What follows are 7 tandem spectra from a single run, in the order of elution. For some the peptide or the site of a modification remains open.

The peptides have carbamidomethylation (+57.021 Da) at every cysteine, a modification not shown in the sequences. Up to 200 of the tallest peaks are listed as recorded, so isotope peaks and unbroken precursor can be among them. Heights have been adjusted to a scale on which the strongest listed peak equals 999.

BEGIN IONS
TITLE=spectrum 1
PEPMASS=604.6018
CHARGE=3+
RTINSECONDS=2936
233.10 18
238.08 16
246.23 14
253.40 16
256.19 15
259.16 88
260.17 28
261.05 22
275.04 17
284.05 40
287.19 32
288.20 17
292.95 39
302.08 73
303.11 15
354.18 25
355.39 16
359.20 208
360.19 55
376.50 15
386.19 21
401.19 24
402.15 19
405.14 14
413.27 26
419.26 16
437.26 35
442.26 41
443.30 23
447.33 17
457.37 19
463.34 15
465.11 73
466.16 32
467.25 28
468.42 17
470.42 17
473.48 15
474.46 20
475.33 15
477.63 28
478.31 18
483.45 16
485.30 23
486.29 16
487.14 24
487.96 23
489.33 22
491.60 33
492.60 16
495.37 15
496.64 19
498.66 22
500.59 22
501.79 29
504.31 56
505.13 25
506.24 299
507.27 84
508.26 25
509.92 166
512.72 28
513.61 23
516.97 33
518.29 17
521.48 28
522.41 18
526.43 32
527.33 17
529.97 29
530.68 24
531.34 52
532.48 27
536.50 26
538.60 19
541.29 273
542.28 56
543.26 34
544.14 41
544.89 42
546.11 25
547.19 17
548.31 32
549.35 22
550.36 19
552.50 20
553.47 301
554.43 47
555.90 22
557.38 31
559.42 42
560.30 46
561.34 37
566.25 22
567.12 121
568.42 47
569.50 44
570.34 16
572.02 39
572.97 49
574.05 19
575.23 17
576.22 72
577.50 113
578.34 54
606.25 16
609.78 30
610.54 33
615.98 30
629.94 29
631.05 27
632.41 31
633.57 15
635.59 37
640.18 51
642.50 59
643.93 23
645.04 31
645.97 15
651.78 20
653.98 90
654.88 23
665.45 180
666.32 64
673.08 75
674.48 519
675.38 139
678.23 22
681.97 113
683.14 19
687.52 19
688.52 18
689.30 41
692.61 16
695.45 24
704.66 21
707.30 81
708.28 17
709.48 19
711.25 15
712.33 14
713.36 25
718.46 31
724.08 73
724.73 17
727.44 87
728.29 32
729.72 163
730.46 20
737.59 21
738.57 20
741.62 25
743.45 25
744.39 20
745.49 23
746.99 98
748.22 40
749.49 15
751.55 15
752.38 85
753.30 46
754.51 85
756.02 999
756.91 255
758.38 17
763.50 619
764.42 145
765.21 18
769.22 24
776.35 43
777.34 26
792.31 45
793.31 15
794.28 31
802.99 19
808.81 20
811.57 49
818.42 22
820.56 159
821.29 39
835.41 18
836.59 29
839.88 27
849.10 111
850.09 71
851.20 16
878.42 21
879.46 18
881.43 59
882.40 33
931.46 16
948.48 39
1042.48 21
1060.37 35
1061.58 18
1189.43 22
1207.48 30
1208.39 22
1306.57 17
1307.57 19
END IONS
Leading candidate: N(deam)GEYELSHEFVM(ox)PSR
Match confidence: very strong, 98%
Theoretical neutral mass: 1810.7832 Da
Protein: Uncharacterized protein (TCDM_06028, V5BCY2)
Annotation: y12^2+ = 756.02; y11^2+ = 674.48; y9^2+ = 553.47; y4 = 506.24; y3 = 359.20; y11-H2O^2+ = 665.45; y8^2+ = 509.92; y13^2+ = 820.56; y14^2+ = 849.10; y12-H2O^2+ = 746.99; b11^2+ = 653.98; b12^2+ = 727.44; y6 = 752.38; y4 isotope = 507.27; b6 = 707.30; b4 = 465.11; b3 = 302.08; y7 = 881.43; y3 isotope = 360.19; y6 isotope = 753.30; b9 = 1060.37; y7 isotope = 882.40; b7 = 794.28; b10 = 1207.48; b10 isotope = 1208.39; b6 isotope = 708.28

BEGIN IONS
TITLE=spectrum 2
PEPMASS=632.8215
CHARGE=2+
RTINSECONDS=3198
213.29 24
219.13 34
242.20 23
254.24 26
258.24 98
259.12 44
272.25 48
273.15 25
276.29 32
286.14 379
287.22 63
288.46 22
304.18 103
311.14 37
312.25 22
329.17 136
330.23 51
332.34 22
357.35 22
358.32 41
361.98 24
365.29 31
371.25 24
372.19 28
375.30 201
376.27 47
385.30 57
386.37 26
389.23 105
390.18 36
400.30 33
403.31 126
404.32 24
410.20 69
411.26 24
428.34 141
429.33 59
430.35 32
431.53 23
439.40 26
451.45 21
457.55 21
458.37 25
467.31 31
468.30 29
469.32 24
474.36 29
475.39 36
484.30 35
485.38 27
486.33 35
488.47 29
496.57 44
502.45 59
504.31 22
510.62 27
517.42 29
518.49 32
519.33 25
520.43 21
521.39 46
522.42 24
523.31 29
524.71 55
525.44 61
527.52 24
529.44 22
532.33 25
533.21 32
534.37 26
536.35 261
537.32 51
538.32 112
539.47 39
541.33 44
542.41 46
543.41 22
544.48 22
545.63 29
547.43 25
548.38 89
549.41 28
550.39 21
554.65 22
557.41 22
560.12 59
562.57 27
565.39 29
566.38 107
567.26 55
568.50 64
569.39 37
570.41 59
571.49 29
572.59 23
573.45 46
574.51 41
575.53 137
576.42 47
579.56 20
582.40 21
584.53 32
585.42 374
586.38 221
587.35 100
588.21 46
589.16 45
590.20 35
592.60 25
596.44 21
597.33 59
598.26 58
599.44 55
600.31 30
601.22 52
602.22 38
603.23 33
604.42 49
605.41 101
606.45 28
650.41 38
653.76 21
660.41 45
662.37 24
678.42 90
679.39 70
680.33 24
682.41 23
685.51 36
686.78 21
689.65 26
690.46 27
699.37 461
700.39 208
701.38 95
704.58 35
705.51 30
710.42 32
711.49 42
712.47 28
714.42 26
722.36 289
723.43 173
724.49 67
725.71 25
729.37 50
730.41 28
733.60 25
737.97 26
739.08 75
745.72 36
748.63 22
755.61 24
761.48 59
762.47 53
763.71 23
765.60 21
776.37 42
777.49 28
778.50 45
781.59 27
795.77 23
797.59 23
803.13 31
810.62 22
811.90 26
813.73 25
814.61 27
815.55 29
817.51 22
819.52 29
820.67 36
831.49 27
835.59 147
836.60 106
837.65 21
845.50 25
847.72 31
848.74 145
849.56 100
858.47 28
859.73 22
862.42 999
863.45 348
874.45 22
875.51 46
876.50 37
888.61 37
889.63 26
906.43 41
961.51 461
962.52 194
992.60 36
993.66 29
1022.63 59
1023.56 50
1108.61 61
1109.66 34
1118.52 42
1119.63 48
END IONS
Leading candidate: (fo)-KFVYYFGGQK
Match confidence: moderate, 75%
Alternatives: K(fo)FVYYFGGQK (very weak, 5%)
Annotation, taking the likeliest candidate: y7 = 862.42; y6 = 699.37; y8 = 961.51; b2-H2O = 286.14; y7 isotope = 863.45; y5 = 536.35; y6 isotope = 700.39; a3 = 375.30; y8 isotope = 962.52; b3 = 403.31; a4 = 538.32; b4 = 566.38; y4 = 389.23; b2 = 304.18; y2-NH3 = 258.24; b4-H2O = 548.38; y9 = 1108.61; y5 isotope = 537.32; b5 = 729.37; b9 = 1118.52; y4 isotope = 390.18; y9 isotope = 1109.66; b6-H2O = 858.47; b5 isotope = 730.41; b3 isotope = 404.32

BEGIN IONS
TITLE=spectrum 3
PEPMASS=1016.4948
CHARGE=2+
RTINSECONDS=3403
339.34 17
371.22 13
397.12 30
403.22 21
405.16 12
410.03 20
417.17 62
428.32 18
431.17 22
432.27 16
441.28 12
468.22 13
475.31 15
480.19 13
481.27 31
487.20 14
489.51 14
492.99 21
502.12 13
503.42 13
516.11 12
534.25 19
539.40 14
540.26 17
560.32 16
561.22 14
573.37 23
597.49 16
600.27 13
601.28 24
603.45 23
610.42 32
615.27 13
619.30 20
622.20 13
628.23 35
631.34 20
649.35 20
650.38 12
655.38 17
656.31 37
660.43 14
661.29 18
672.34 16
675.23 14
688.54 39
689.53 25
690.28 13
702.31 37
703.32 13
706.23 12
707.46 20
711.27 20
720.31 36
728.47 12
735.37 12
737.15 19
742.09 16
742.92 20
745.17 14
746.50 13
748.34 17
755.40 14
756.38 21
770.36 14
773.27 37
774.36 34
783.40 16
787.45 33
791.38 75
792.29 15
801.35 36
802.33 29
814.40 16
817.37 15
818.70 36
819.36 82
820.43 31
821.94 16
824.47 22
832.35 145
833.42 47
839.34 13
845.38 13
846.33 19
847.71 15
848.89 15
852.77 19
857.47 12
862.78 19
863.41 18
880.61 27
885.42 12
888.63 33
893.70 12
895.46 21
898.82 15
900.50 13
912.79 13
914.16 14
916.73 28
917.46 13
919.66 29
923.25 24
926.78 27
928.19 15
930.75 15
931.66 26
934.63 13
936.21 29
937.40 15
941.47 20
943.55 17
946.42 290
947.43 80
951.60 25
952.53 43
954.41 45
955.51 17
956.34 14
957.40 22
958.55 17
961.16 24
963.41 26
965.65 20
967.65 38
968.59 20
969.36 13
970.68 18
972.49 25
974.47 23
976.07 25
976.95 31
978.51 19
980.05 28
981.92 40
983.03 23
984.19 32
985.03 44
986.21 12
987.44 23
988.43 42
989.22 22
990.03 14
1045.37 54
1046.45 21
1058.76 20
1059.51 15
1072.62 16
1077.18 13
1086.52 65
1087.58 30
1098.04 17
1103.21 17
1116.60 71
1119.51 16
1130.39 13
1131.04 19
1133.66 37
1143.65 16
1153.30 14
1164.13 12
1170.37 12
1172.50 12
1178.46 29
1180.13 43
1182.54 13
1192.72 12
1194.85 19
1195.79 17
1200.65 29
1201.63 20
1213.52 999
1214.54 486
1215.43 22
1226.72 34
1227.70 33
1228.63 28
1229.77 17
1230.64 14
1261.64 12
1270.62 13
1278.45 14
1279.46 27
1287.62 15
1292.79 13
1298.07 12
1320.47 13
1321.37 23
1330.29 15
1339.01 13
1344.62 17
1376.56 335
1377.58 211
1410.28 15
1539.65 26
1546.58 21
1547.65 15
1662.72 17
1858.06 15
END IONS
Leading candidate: (fo)-AVAESGIYPAVNPLECASR
Match confidence: weak, 60%
Alternatives: AVAES(fo)GIYPAVNPLECASR (very weak, 25%)
Protein: ATP synthase subunit beta (TCDM_08090, V5B8F9)
Annotation, taking the likeliest candidate: y11 = 1213.52; y11 isotope = 1214.54; y12 = 1376.56; y8 = 946.42; y12 isotope = 1377.58; y7 = 832.35; b8 = 819.36; y8 isotope = 947.43; a8 = 791.38; y10 = 1116.60; b11 = 1086.52; y7 isotope = 833.42; b7 = 656.31; b8-H2O = 801.35; a7 = 628.23; b8 isotope = 820.43; b11 isotope = 1087.58; b12 = 1200.65; b15 = 1539.65; b10 = 987.44; b12 isotope = 1201.63

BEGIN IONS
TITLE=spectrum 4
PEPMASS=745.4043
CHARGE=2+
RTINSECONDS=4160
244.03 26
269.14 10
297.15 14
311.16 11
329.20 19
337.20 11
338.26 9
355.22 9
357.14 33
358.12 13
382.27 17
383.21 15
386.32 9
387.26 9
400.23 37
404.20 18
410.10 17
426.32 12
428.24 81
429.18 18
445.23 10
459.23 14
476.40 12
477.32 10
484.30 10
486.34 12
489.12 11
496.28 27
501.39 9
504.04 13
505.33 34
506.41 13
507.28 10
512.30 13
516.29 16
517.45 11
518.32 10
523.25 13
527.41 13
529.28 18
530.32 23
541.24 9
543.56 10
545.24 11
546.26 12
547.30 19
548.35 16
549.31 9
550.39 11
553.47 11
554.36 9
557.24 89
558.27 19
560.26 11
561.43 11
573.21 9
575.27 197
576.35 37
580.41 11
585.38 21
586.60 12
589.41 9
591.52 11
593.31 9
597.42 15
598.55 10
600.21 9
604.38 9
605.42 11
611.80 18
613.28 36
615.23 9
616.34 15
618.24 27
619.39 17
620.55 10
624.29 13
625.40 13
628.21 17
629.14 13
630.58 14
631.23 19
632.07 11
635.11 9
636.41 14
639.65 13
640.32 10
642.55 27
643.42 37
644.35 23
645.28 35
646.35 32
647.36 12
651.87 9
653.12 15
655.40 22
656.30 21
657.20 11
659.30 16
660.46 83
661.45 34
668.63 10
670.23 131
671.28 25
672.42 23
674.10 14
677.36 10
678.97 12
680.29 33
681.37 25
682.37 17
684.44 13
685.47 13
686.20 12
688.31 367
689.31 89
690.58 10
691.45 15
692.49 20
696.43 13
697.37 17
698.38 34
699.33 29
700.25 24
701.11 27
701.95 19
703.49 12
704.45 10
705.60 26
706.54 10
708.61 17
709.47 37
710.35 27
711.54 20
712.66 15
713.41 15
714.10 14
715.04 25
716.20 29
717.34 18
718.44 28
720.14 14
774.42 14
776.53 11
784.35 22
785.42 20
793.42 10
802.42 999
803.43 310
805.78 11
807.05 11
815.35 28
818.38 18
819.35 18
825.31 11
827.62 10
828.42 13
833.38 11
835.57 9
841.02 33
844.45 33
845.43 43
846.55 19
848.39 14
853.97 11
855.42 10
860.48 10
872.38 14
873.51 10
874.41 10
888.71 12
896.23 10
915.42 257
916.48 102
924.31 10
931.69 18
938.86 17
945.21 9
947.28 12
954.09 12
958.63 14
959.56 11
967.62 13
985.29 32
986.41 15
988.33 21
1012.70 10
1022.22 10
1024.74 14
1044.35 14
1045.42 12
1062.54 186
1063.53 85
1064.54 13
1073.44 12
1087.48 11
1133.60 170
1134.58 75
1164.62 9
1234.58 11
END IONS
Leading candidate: N(deam)GAIAFIPSLTAGTR
Match confidence: very strong, 98%
Theoretical neutral mass: 1488.7936 Da
Annotation: y8 = 802.42; b7 = 688.31; y8 isotope = 803.43; y9 = 915.42; b6 = 575.27; y10 = 1062.54; y11 = 1133.60; b7-H2O = 670.23; y9 isotope = 916.48; b6-H2O = 557.24; b7 isotope = 689.31; y10 isotope = 1063.53; b5 = 428.24; y11 isotope = 1134.58; a5 = 400.23; b6 isotope = 576.35; y5 = 505.33; b4 = 357.14; a9 = 844.45; y6 = 618.24; b3 = 244.03; y8-H2O = 784.35; b5 isotope = 429.18; y5 isotope = 506.41

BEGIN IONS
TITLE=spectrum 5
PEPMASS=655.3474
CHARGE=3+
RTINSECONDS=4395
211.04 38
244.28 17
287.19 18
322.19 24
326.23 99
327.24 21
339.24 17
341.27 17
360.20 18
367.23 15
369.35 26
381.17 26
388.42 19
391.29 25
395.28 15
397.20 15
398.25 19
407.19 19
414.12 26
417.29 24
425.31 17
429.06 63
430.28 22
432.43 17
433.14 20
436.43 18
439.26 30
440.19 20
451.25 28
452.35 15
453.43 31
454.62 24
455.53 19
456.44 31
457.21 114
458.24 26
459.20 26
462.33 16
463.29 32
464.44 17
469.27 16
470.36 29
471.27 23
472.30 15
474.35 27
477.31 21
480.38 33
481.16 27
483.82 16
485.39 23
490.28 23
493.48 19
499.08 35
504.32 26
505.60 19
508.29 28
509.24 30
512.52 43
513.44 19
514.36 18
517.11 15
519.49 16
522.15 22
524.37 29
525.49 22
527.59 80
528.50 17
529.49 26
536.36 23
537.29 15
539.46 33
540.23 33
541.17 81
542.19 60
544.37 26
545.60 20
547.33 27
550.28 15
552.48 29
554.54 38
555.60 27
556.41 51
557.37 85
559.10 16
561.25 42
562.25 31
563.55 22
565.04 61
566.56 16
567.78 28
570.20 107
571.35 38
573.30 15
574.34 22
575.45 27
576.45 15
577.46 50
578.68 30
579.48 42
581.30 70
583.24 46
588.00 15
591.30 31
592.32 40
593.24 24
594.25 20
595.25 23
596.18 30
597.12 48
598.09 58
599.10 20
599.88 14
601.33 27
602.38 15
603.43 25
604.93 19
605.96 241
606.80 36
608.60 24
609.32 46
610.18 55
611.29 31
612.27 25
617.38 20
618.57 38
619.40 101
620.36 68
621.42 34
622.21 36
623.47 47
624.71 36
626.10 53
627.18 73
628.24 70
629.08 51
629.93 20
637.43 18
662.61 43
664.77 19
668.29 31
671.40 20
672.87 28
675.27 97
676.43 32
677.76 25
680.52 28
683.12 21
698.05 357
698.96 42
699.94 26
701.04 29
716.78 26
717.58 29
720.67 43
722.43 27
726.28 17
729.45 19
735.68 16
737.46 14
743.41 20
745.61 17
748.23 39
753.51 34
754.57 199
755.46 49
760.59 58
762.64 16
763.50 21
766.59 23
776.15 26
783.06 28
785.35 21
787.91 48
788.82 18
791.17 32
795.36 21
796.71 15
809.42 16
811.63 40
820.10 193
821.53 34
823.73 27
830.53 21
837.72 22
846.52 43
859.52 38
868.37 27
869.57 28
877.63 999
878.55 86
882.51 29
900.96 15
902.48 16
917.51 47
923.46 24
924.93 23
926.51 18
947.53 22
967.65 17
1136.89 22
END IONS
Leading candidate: (+26)-ALDMLAIGVHELGNISER
Match confidence: moderate, 80%
Annotation: y16^2+ = 877.63; y13^2+ = 698.05; y11^2+ = 605.96; y14^2+ or b7 = 754.57; y15^2+ = 820.10; b4 = 457.21; b5 = 570.20; b3 = 326.23; y6 = 675.27; y15-H2O^3+ = 541.17; y9^2+ = 527.59; y8 = 917.51; b5 isotope = 571.35; y6 isotope = 676.43; y4 = 504.32; b4 isotope = 458.24

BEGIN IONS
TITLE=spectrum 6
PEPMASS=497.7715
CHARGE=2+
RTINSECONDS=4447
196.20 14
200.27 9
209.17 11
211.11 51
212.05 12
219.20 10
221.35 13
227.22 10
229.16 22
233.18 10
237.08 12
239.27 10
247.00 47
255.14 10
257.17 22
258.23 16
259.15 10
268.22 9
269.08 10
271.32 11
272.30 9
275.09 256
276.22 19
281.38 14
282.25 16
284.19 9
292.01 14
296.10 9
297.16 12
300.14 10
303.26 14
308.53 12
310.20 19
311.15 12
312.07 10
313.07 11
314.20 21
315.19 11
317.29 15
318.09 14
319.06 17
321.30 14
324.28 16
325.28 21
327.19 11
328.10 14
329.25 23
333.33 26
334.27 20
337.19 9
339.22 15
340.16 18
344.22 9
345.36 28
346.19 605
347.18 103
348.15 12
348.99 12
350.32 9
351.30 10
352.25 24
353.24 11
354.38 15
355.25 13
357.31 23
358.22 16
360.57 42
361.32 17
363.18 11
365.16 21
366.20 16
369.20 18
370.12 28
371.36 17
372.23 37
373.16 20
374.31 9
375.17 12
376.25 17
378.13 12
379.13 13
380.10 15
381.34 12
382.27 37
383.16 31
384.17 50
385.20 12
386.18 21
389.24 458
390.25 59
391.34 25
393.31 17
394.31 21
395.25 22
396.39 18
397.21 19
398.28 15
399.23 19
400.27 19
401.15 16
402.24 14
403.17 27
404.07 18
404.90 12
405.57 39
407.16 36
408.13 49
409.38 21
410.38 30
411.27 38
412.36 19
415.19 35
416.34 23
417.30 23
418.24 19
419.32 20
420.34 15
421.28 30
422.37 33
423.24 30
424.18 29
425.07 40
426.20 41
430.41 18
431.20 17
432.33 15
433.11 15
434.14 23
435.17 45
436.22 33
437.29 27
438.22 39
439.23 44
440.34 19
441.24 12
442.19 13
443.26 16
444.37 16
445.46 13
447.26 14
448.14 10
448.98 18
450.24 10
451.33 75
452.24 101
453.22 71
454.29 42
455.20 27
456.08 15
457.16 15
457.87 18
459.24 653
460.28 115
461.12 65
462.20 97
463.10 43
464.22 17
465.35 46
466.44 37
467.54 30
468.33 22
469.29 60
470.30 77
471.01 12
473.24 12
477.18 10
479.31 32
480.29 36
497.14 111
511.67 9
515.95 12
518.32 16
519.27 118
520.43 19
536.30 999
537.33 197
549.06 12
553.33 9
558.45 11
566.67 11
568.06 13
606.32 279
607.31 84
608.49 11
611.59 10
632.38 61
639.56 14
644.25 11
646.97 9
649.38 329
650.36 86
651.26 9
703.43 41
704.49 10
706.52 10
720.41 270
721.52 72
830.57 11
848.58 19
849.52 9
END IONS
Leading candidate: (fo)-FVALFNQK
Match confidence: strong, 90%
Theoretical neutral mass: 993.5284 Da
Protein: ATPase alpha subunit (TCDM_07023, V5AVB0)
Annotation: y4 = 536.30; b4 = 459.24; b3 = 346.19; y3 = 389.24; y5 = 649.38; b5 = 606.32; y6 or b6 = 720.41; y2 or b2 = 275.09; y4 isotope = 537.33; y4-NH3 = 519.27; b4 isotope = 460.28; y5 isotope = 650.36; b5 isotope = 607.31; y5-NH3 = 632.38; y3 isotope = 390.25; y3-NH3 = 372.23; y4-NH3 isotope = 520.43

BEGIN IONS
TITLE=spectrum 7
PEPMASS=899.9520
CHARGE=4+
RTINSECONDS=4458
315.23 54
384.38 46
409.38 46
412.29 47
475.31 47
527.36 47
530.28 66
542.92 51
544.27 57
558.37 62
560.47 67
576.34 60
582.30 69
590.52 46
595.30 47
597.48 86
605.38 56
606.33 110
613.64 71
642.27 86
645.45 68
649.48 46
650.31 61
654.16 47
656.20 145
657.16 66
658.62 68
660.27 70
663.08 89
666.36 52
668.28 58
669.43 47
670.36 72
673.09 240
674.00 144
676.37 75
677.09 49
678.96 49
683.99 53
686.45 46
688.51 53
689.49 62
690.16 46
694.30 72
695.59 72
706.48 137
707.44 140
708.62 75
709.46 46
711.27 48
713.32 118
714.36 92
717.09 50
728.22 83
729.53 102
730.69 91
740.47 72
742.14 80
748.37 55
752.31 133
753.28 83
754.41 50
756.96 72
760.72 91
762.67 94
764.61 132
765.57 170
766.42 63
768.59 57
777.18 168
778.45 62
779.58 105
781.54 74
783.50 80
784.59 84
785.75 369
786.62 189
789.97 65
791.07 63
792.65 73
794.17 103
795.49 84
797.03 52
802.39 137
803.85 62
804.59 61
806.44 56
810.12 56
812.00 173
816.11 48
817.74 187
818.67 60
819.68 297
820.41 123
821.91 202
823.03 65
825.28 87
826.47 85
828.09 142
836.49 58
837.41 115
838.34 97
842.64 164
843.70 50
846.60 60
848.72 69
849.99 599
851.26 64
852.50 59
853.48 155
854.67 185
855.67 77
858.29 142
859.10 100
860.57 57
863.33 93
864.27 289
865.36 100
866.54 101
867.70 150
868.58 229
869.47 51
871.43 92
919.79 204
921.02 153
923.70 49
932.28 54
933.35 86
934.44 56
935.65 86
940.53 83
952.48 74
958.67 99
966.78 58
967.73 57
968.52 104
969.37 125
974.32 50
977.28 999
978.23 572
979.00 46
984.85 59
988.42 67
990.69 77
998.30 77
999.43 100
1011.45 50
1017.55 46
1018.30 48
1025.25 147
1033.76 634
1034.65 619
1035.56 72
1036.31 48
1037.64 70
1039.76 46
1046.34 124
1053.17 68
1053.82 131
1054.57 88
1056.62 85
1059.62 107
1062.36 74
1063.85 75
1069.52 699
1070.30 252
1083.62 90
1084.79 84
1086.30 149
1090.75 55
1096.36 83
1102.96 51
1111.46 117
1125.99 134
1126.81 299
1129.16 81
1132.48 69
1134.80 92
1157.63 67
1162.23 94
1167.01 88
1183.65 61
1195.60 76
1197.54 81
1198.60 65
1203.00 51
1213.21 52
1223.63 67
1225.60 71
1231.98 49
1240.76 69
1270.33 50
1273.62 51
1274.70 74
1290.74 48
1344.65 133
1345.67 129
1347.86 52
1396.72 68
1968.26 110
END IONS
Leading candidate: YQEALTFYEQALALDAENVDLLNNAAAASHSLK with an M+3 precursor
Match confidence: moderate, 65%
Alternatives: YQEALTFYEQALALDAENVDLLN(deam)NAAAASHSLK with an M+2 precursor (very weak, 15%); YQEALTFYEQALALDAEN(deam)VDLLNNAAAASHSLK with an M+2 precursor (very weak, 10%)
Protein: Uncharacterized protein (C4B63_2g305, A0A2V2W3H7)
Annotation, taking the likeliest candidate: y19^2+ = 977.28; y21^2+ = 1069.52; y20^2+ = 1033.76; y16^2+ = 819.68; y18^2+ = 919.79; b7 = 853.48; b6 = 706.48; y22^2+ = 1125.99; b11 = 1344.65; b11 isotope = 1345.67; y10 = 969.37; y7 = 713.32; y9-H2O = 837.41; b8-NH3 = 999.43; y11 = 1083.62; y6 = 642.27; y8 = 784.59; b5 = 605.38; b10 = 1273.62

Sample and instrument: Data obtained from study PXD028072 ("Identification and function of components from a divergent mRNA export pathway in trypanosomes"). The sample is from Trypanosoma cruzi Dm28c. Sample conditions: strain: Dm28c; genotype: wild type. Digestion protease: trypsin. Instrument | LTQ Orbitrap XL ETD. Fragment masses are of low resolution, good to about 0.5 m/z.